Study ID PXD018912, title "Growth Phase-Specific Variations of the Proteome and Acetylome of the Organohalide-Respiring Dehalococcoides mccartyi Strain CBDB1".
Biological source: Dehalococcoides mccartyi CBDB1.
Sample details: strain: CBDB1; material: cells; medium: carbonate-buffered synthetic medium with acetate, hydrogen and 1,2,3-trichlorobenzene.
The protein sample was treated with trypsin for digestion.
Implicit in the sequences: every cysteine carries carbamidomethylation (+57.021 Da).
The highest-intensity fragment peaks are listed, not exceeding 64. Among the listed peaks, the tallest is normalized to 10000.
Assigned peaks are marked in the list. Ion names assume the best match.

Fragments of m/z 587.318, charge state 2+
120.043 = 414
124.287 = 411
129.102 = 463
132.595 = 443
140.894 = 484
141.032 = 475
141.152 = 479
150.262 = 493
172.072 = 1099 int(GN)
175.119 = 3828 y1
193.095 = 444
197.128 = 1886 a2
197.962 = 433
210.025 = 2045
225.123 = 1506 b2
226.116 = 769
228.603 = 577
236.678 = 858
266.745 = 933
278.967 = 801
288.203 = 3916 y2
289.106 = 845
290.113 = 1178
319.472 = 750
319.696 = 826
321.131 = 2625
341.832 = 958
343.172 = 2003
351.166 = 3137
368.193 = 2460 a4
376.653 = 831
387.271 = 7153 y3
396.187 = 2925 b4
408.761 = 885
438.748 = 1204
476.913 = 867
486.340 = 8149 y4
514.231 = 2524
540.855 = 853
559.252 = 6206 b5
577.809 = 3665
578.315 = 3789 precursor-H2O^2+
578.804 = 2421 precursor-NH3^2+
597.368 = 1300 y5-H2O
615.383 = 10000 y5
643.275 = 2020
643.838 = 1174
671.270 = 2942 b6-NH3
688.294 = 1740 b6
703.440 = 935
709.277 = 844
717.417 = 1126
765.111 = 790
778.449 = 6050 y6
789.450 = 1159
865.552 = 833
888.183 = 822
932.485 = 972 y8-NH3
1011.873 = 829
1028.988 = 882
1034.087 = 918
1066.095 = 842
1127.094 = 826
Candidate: (-17.03)-QLGNYEVVIR [99%]
Share of listed intensity explained: 59%
Backbone bonds with an ion: 7 of 9